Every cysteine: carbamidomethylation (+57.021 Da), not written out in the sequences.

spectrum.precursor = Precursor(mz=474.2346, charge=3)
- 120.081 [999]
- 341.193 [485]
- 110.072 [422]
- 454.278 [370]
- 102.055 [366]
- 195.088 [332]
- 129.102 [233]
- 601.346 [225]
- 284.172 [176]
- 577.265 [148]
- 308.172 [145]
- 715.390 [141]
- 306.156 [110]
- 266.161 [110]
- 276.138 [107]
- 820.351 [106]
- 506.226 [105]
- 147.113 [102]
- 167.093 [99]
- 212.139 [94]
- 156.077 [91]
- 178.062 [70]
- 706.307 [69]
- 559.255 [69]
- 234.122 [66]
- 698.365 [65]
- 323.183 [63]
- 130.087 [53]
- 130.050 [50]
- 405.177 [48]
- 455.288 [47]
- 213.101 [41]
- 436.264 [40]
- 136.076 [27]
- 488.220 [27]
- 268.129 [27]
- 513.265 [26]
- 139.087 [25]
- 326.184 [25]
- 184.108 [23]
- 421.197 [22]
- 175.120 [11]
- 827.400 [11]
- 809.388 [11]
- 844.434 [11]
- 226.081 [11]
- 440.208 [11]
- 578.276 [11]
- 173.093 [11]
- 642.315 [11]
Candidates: {"M(+15.99)KETAENFLGHK": "99%"}
Chemical formula: C61H97N17O20S; Share of listed intensity explained: 89%; Order not fixed by the main ion series: M1-K2
Interpreted peaks: 120.081 = Imm-F, 341.193 = y3, 110.072 = Imm-H, 454.278 = y4, 102.055 = Imm-E, 195.088 = internal GH, 129.102 = y1-H2O, 601.346 = y5, 284.172 = y2, 577.265 = b5, 308.172 = internal LGH, 715.390 = y6, 266.161 = y2-H2O, 276.138 = b2, 820.351 = b7, 506.226 = b4, 147.113 = y1, 167.093 = internal GH-CO, 212.139 = b2-CH4SO, 706.307 = b6, 559.255 = b5-H2O, 698.365 = y6-NH3, 323.183 = y3-H2O, 130.087 = y1-NH3, 405.177 = b3, 436.264 = y4-H2O, 488.220 = b4-H2O, 513.265 = b5-CH4SO, 827.400 = y7-NH3, 844.434 = y7, 173.093 = internal TA, 642.315 = b6-CH4SO

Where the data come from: Species sampled: Leishmania mexicana MHOM/GT/2001/U1103. Sample details: run type: fraction series; time: promastigote stage; material: deflagellated cell bodies; extract: detergent-soluble (1% octylglucoside supernatant); fraction: gel slice 3. Cleaved with trypsin. Analysis was carried out on Q Exactive.